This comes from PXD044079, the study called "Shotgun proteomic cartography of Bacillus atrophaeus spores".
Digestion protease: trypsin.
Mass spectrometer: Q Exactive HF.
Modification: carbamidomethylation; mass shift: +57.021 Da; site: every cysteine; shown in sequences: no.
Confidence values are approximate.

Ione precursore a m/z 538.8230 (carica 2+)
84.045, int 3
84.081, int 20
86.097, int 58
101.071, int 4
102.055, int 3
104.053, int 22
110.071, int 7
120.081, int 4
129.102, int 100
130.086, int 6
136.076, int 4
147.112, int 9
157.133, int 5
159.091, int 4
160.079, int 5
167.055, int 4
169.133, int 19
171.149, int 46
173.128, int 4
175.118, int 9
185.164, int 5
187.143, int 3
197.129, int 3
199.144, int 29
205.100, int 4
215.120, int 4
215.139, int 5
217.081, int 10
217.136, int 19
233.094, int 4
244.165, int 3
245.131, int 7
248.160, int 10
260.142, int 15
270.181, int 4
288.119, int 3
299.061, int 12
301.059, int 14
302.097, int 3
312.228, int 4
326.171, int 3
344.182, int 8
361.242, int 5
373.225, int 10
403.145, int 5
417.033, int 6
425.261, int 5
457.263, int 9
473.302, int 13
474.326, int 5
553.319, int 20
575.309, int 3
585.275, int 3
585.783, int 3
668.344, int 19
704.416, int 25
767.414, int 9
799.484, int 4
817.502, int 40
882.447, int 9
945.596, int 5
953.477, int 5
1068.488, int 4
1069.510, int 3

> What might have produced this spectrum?
MKITELLTK (confidence 0.99)

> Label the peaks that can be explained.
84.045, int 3 [imm(E-18)]
84.081, int 20 [imm(K-17)]
86.097, int 58 [imm(L/I)]
101.071, int 4 [unassigned]
102.055, int 3 [imm(E)]
104.053, int 22 [imm(M)]
110.071, int 7 [unassigned]
120.081, int 4 [unassigned]
129.102, int 100 [y1-18]
130.086, int 6 [y1-17]
136.076, int 4 [unassigned]
147.112, int 9 [y1]
157.133, int 5 [unassigned]
159.091, int 4 [unassigned]
160.079, int 5 [unassigned]
167.055, int 4 [unassigned]
169.133, int 19 [unassigned]
171.149, int 46 [unassigned]
173.128, int 4 [unassigned]
175.118, int 9 [unassigned]
185.164, int 5 [unassigned]
187.143, int 3 [unassigned]
197.129, int 3 [unassigned]
199.144, int 29 [unassigned]
205.100, int 4 [unassigned]
215.120, int 4 [unassigned]
215.139, int 5 [unassigned]
217.081, int 10 [unassigned]
217.136, int 19 [unassigned]
233.094, int 4 [unassigned]
244.165, int 3 [unassigned]
245.131, int 7 [unassigned]
248.160, int 10 [y2]
260.142, int 15 [b2]
270.181, int 4 [unassigned]
288.119, int 3 [unassigned]
299.061, int 12 [unassigned]
301.059, int 14 [unassigned]
302.097, int 3 [unassigned]
312.228, int 4 [unassigned]
326.171, int 3 [internal ITE-18]
344.182, int 8 [internal ITE]
361.242, int 5 [y3]
373.225, int 10 [b3]
403.145, int 5 [unassigned]
417.033, int 6 [unassigned]
425.261, int 5 [unassigned]
457.263, int 9 [internal ITEL]
473.302, int 13 [y8^2+]
474.326, int 5 [y4]
553.319, int 20 [unassigned]
575.309, int 3 [unassigned]
585.275, int 3 [unassigned]
585.783, int 3 [unassigned]
668.344, int 19 [unassigned]
704.416, int 25 [y6]
767.414, int 9 [unassigned]
799.484, int 4 [y7-18]
817.502, int 40 [y7]
882.447, int 9 [unassigned]
945.596, int 5 [y8]
953.477, int 5 [unassigned]
1068.488, int 4 [unassigned]
1069.510, int 3 [unassigned]

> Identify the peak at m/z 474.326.
At m/z 474.326 the ion is y4, which denotes the last 4 residues (LLTK), charge 1+.

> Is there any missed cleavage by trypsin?
It contains 1, located after K2.

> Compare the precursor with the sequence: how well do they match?
A theoretical m/z of 538.8228 puts the error at +0.3 ppm.